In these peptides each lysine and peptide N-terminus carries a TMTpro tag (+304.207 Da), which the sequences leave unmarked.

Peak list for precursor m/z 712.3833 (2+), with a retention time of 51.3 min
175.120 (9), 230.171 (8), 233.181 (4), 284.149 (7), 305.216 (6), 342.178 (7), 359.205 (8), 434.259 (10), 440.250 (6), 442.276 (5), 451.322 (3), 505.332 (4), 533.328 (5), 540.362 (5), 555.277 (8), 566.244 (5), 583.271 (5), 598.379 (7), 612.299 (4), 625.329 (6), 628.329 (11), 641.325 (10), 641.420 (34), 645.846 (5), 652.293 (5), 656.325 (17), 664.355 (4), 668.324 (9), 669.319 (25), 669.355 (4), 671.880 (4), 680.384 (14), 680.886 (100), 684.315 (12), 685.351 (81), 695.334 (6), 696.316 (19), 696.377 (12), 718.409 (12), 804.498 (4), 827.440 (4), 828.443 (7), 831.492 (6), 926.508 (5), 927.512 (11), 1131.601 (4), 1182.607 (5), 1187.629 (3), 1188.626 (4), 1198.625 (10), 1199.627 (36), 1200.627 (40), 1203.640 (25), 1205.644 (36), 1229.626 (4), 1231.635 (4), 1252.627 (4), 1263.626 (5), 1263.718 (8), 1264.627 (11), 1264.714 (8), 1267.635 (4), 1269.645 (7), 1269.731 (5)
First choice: EVGGALM(+15.99)SPSR, probability 0.90
Modified residues: oxidation on M7
Elemental formula: C53[13C]7H103N15[15N]2O20S
Calculated monoisotopic mass: 1422.7462 Da
Mass error: +4.1 ppm
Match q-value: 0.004
Protein: C2 calcium-dependent domain-containing protein 4C (C2cd4c, Q5HZI2)
Position in protein: 196-206
Stretches of unproven order: G3-A5, M7-S8, P9-S10
Ion assignments: y1 175.12; whole tag 305.22; y3-NH3 342.18; y3 359.21; b1 434.26; a2 505.33; b2 533.33; parent-CH4SO++ 680.38; b5 718.41; y9-CH4SO 827.44; b6 831.49; y10-CH4SO 926.51; b10-H2O 1231.64

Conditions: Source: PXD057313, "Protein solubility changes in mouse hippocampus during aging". The sample comes from Mus musculus. The sample: run type: fraction series; material: hippocampus; fraction: 40. Proteolysis: trypsin. Spectra were acquired by HCD fragmentation; the instrument was Orbitrap Exploris 480.